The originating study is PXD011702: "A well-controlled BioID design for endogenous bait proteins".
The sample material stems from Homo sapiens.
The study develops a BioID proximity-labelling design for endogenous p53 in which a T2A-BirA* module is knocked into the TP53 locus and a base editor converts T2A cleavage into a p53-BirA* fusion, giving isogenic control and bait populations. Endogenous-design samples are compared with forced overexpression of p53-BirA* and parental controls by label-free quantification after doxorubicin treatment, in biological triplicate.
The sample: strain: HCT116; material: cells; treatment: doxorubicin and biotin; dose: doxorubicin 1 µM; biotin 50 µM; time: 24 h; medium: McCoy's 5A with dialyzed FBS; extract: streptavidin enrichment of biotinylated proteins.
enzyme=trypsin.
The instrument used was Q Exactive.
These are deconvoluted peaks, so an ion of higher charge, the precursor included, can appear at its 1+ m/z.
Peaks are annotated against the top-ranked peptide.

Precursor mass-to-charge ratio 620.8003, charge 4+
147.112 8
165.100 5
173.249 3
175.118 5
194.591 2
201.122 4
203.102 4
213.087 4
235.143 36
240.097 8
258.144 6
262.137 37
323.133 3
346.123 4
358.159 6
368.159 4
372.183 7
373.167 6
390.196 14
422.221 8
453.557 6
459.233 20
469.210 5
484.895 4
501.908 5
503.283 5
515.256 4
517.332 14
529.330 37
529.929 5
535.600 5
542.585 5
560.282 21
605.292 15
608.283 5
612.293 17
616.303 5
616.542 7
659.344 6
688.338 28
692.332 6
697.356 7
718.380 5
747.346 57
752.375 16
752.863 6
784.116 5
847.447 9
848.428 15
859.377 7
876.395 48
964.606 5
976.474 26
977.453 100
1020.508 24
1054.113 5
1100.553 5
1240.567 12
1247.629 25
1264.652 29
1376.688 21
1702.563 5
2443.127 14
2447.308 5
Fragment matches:
977.453  y(8)
747.346  y(6)
876.395  y(7)
262.137  y(2)
688.338  b(11)^2
1247.629  b(10)
560.282  b(9)^2
459.233  b(11)^3
752.375  b(12)^2
390.196  y(3)
147.112  y(1)
616.542  precursor-NH3^4
372.183  y(3)-H2O
859.377  y(7)-NH3
358.159  int. DEL
373.167  y(3)-NH3
258.144  int. EK
535.600  b(13)^3
608.283  y(10)-H2O^2
503.283  y(4)
616.303  precursor-H2O^4
346.123  int. SEE
Best match: KIEKFQSEEQQQTEDELQDK - 99%
Mods: none; Elemental formula: C104H166N28O42; Error: +0.3 ppm; Share of listed intensity explained: 52%; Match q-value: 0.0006; Taxon: Bos taurus; Measured neutral mass: 2479.172 Da; Stretches of unproven order: K1-E9, D15-E16